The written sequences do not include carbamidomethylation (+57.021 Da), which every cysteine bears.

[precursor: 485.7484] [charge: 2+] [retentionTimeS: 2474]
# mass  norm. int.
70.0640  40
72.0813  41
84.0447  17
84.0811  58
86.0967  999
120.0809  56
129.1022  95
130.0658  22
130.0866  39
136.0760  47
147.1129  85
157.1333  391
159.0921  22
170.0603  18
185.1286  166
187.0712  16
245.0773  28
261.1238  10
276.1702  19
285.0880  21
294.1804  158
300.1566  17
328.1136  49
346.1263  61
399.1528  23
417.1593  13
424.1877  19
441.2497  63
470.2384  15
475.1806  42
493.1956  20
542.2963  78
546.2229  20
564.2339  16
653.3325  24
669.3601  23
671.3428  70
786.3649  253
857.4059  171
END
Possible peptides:
1. LADETFFK: near certain, 99%
Modified residues: none
Chemical formula: C46H67N9O14
Precursor error: +1.5 ppm
Matched intensity: 89%
Bond coverage: 7 of 7
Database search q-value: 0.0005
Organism: Sordaria macrospora
Measured neutral mass: 969.482 Da
Stretches of unproven order: none
Peaks accounted for: {"y1": 147.11, "y2": 294.18, "y3": 441.25, "y4": 542.30, "y5": 671.34, "y6": 786.36, "y7": 857.41, "b2": 185.13, "b3": 300.16, "y1-H2O": 129.10, "y1-NH3": 130.09, "y2-H2O": 276.17, "y5-H2O": 653.33, "a2": 157.13, "int. AD": 187.07, "int. DE": 245.08, "int. DET-H2O": 328.11, "int. DET": 346.13, "int. ADET": 417.16, "int. DETF": 493.20, "immonium E-H2O": 84.04, "immonium K-NH3": 84.08, "immonium L/I": 86.10, "immonium F": 120.08}

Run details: Sampled organism(s): Sordaria macrospora. The sample: strain: R19027 (wild type); genotype: wild type; genome: PRJNA391581; material: mycelium; time: 7 days; medium: BMM liquid medium; method: trypsin digestion, pH 8. Protein cleavage by trypsin.